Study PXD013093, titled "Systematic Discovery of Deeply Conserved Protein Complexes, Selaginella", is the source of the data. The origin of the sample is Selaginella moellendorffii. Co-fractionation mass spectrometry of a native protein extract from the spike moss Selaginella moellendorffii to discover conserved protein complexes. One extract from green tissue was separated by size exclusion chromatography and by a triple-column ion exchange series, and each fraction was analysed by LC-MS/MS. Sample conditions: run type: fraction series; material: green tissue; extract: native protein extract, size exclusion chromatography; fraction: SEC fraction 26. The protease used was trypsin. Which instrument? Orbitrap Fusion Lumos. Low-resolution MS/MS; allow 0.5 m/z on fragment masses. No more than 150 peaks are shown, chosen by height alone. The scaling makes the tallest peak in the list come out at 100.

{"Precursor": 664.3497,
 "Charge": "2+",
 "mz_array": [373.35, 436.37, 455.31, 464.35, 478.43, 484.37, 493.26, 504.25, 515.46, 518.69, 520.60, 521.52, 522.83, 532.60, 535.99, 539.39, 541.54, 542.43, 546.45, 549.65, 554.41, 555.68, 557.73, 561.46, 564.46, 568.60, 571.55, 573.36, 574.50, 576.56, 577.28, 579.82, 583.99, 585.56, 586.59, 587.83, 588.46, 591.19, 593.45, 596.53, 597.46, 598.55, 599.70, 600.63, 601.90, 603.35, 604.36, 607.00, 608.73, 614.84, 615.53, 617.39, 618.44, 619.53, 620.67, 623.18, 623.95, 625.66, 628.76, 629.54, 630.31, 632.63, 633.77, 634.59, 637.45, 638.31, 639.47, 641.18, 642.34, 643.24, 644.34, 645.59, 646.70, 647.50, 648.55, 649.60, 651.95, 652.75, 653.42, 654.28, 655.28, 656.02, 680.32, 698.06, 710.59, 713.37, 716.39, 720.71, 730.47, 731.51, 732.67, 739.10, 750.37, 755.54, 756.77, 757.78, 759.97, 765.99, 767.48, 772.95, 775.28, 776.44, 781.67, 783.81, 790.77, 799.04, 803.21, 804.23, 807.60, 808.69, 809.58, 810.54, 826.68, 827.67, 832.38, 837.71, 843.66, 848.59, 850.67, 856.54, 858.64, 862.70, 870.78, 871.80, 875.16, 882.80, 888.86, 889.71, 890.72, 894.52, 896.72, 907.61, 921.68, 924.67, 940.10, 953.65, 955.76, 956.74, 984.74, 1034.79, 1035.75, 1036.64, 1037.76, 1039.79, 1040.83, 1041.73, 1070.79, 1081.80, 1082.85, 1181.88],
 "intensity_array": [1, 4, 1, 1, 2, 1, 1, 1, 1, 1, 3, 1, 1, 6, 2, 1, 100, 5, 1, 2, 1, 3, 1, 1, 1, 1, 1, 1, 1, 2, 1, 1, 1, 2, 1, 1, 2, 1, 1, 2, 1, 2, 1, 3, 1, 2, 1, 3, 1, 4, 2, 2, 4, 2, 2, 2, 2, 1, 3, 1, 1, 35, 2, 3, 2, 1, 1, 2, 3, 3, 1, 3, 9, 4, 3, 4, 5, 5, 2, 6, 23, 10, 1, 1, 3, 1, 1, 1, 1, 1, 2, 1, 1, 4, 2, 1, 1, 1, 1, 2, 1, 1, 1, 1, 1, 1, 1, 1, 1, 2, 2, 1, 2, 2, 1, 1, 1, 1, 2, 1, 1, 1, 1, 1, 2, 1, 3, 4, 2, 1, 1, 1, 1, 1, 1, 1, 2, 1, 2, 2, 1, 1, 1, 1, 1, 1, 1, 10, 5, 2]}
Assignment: VFPGTAHGWTVR (confidence 99%)
Share of listed intensity explained: 34%; Bonds covered: 3 of 11; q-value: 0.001; Stretches of unproven order: V1-F2, P3-A6, G8-R12
Fragment matches:
- y_5, 618.44
- y_6, 755.54
- y_10, 1081.80
- y_10²⁺, 541.54
- b_7, 710.59
- y_7-NH3, 809.58
- p-H2O²⁺, 655.28
- y_7-NH3 13C, 810.54
- y_10 13C, 1082.85